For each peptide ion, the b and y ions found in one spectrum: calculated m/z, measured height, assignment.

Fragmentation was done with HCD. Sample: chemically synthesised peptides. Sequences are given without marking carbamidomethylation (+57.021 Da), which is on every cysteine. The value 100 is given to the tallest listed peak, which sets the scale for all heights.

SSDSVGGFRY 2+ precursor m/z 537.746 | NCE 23
175.071 ; intensité 11 b2 | 182.081 ; intensité 3 y1 | 290.098 ; intensité 10 b3 | 338.182 ; intensité 3 y2 | 349.685 ; intensité 1 y6^2 | 377.130 ; intensité 13 b4 | 393.201 ; intensité 1 y7^2 | 447.209 ; intensité 2 b9^2 | 450.714 ; intensité 2 y8^2 | 476.199 ; intensité 9 b5 |
485.251 ; intensité 3 y3 | 494.230 ; intensité 1 y9^2 | 533.220 ; intensité 2 b6 | 542.272 ; intensité 13 y4 | 590.242 ; intensité 1 b7 | 599.294 ; intensité 100 y5 | 698.362 ; intensité 19 y6 | 737.310 ; intensité 1 b8 | 785.394 ; intensité 15 y7 | 893.411 ; intensité 3 b9 |
900.421 ; intensité 18 y8 | 987.453 ; intensité 1 y9

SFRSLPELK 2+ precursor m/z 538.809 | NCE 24
147.113 ; intensité 28 y1 | 235.108 ; intensité 1 b2 | 260.197 ; intensité 85 y2 | 344.692 ; intensité 2 b6^2 | 389.239 ; intensité 1 y3 | 391.209 ; intensité 2 b3 | 409.214 ; intensité 5 b7^2 | 465.756 ; intensité 6 b8^2 | 478.241 ; intensité 1 b4 | 486.292 ; intensité 10 y4 |
591.325 ; intensité 14 b5 | 686.408 ; intensité 3 y6 | 688.378 ; intensité 1 b6 | 817.420 ; intensité 100 b7 | 930.504 ; intensité 34 b8

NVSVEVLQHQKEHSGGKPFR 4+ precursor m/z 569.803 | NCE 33
175.119 ; intensité 4 y1 | 214.119 ; intensité 18 b2 | 301.151 ; intensité 2 b3 | 374.709 ; intensité 3 y7^2 | 419.240 ; intensité 5 y3 | 443.238 ; intensité 5 y8^2 | 469.913 ; intensité 2 y12^3 | 507.759 ; intensité 2 y9^2 | 512.599 ; intensité 2 y13^3 | 550.294 ; intensité 8 y14^3 |
571.807 ; intensité 3 y10^2 | 583.317 ; intensité 11 y15^3 | 604.357 ; intensité 2 y5 | 626.331 ; intensité 25 y16^3 | 635.836 ; intensité 3 y11^2 | 659.354 ; intensité 18 y17^3 | 661.378 ; intensité 6 y6 | 688.364 ; intensité 100 y18^3 | 704.366 ; intensité 18 y12^2 | 721.387 ; intensité 5 y19^3 |
748.410 ; intensité 11 y7 | 768.395 ; intensité 8 y13^2 | 824.937 ; intensité 17 y14^2 | 874.471 ; intensité 7 y15^2 | 885.469 ; intensité 3 y8 | 938.992 ; intensité 15 y16^2 | 1014.512 ; intensité 2 y9 | 1142.607 ; intensité 2 y10

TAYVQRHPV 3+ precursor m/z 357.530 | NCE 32
118.086 ; intensité 13 y1 | 173.092 ; intensité 13 b2 | 215.139 ; intensité 100 y2 | 318.682 ; intensité 6 y5^2 | 352.198 ; intensité 8 y3 | 360.195 ; intensité 2 b6^2 | 368.217 ; intensité 12 y6^2 | 449.748 ; intensité 11 y7^2 | 485.267 ; intensité 8 y8^2 | 508.299 ; intensité 10 y4 |
636.358 ; intensité 48 y5 | 719.383 ; intensité 3 b6 | 735.426 ; intensité 37 y6 | 898.489 ; intensité 3 y7

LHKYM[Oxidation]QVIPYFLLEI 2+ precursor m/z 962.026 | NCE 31
251.150 ; intensité 19 b2 | 374.229 ; intensité 10 y3 | 515.281 ; intensité 22 b8^2 | 645.339 ; intensité 21 b10^2 | 689.344 ; intensité 6 b5 | 718.873 ; intensité 88 b11^2 | 775.415 ; intensité 72 b12^2 | 831.957 ; intensité 20 b13^2 | 894.497 ; intensité 32 y7 | 916.471 ; intensité 36 b7 |
1029.555 ; intensité 100 b8 | 1289.671 ; intensité 10 b10 | 1436.740 ; intensité 11 b11

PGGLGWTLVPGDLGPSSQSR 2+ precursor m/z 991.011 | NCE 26
175.119 ; intensité 1 y1 | 212.103 ; intensité 1 b3 | 262.151 ; intensité 1 y2 | 325.187 ; intensité 4 b4 | 382.208 ; intensité 3 b5 | 390.210 ; intensité 1 y3 | 477.242 ; intensité 1 y4 | 568.288 ; intensité 10 b6 | 661.326 ; intensité 2 y6 | 669.336 ; intensité 5 b7 |
718.348 ; intensité 5 y7 | 782.420 ; intensité 13 b8 | 831.432 ; intensité 12 y8 | 881.488 ; intensité 57 b9 | 913.973 ; intensité 1 y18^2 | 942.484 ; intensité 1 y19^2 | 946.459 ; intensité 1 y9 | 978.541 ; intensité 2 b10 | 1003.480 ; intensité 2 y10 | 1100.533 ; intensité 100 y11 |
1150.589 ; intensité 4 b12 | 1199.601 ; intensité 14 y12 | 1263.673 ; intensité 2 b13 | 1312.686 ; intensité 8 y13 | 1320.695 ; intensité 1 b14 | 1413.733 ; intensité 7 y14 | 1599.812 ; intensité 1 y15 | 1656.834 ; intensité 2 y16

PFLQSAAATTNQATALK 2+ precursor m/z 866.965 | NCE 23
147.113 ; intensité 16 y1 | 245.128 ; intensité 40 b2 | 260.197 ; intensité 8 y2 | 331.234 ; intensité 16 y3 | 358.213 ; intensité 35 b3 | 432.282 ; intensité 8 y4 | 486.271 ; intensité 51 b4 | 503.319 ; intensité 8 y5 | 573.303 ; intensité 19 b5 | 644.340 ; intensité 36 b6 |
715.377 ; intensité 35 b7 | 744.904 ; intensité 30 y15^2 | 745.420 ; intensité 26 y7 | 786.414 ; intensité 37 b8 | 846.468 ; intensité 38 y8 | 887.462 ; intensité 9 b9 | 947.516 ; intensité 82 y9 | 988.510 ; intensité 6 b10 | 1018.553 ; intensité 87 y10 | 1089.590 ; intensité 100 y11 |
1160.627 ; intensité 49 y12 | 1247.659 ; intensité 74 y13 | 1375.718 ; intensité 46 y14 | 1488.802 ; intensité 24 y15 | 1586.817 ; intensité 7 b16

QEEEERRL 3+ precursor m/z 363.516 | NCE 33
132.102 ; intensité 15 y1 | 222.656 ; intensité 64 y3^2 | 287.177 ; intensité 100 y4^2 | 288.203 ; intensité 22 y2 | 351.698 ; intensité 57 y5^2 | 416.220 ; intensité 82 y6^2 | 480.741 ; intensité 28 y7^2

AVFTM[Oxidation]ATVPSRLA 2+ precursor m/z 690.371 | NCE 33
171.113 ; intensité 12 b2 | 203.139 ; intensité 1 y2 | 318.181 ; intensité 6 b3 | 359.240 ; intensité 2 y3 | 419.229 ; intensité 5 b4 | 446.272 ; intensité 3 y4 | 481.260 ; intensité 2 y9^2 | 531.784 ; intensité 3 y10^2 | 543.325 ; intensité 100 y5 | 566.264 ; intensité 3 b5 |
605.318 ; intensité 1 y11^2 | 637.301 ; intensité 2 b6 | 642.393 ; intensité 21 y6 | 645.847 ; intensité 1 b12^2 | 738.349 ; intensité 1 b7 | 743.441 ; intensité 32 y7 | 814.478 ; intensité 36 y8 | 837.417 ; intensité 1 b8 | 961.514 ; intensité 12 y9 | 1062.561 ; intensité 8 y10 |
1209.630 ; intensité 5 y11